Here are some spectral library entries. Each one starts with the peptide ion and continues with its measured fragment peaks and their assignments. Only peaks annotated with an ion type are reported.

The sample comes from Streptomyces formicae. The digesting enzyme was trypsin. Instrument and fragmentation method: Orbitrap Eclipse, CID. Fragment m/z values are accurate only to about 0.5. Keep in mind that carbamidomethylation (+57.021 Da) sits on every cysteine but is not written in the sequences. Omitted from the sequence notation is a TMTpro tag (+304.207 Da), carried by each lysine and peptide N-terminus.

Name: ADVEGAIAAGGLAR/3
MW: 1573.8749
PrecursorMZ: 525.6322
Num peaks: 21
246.14 7 y2
359.27 4 y3
364.75 4 y8^2+
416.25 19 y4
417.19 3 y4 M+1
473.30 55 y5
474.28 12 y5 M+1
480.75 51 b7^2+
516.45 100 b8^2+
544.36 26 y6
545.33 6 y6 M+1
551.80 66 b9^2+
580.30 23 b10^2+
608.80 9 b11^2+
615.36 25 y7
616.34 6 y7 M+1
665.42 15 b12^2+
700.82 8 b13^2+
728.47 4 y8
847.50 13 b6
848.45 3 b6 M+1
Est. probability: 99%

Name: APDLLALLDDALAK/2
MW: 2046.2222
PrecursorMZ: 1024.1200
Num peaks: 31
376.29 43 b1
451.32 31 y1
522.39 36 y2
588.31 37 b3
635.51 16 y3
701.39 25 b4
706.51 50 y4
814.53 41 b5
821.52 44 y5
885.51 53 b6
936.52 40 y6
998.59 51 b7
999.63 15 b7 M+1
1049.59 44 y7
1111.71 27 b8
1162.63 35 y8
1226.73 43 b9
1233.71 46 y9
1234.65 15 y9 M+1
1341.72 58 b10
1342.69 17 b10 M+1
1346.82 20 y10
1412.77 23 b11
1459.84 49 y11
1460.88 16 y11 M+1
1525.85 38 b12
1526.77 16 b12 M+1
1596.90 36 b13
1597.83 17 b13 M+1
1671.93 100 y13
1672.89 48 y13 M+1
Est. probability: 99%

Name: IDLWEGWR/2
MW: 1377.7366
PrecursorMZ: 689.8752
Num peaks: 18
390.30 5 a1
401.14 5 y3-NH3
418.28 58 y3 or b1
533.34 80 b2
547.31 3 y4
646.38 11 b3
680.86 16 parent-H2O^2+
733.27 6 y5
832.53 14 b4
846.43 100 y6
847.34 15 y6 M+1
933.58 3 a5
961.55 87 y7 or b5
1018.52 17 b6
1019.54 3 b6 M+1
1176.58 5 a7
1204.61 12 b7
1205.53 4 b7 M+1
Est. probability: 99%

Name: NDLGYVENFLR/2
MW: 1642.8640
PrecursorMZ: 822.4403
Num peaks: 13
419.25 15 b1
534.28 100 b2
535.21 32 b2 M+1
549.30 34 y4
647.35 20 b3
704.35 16 b4
814.42 78 parent-NH3^2+
867.46 24 b5
966.51 20 b6
997.38 14 y8
1095.56 18 b7
1110.58 47 y9
1209.61 12 b8
Est. probability: 99%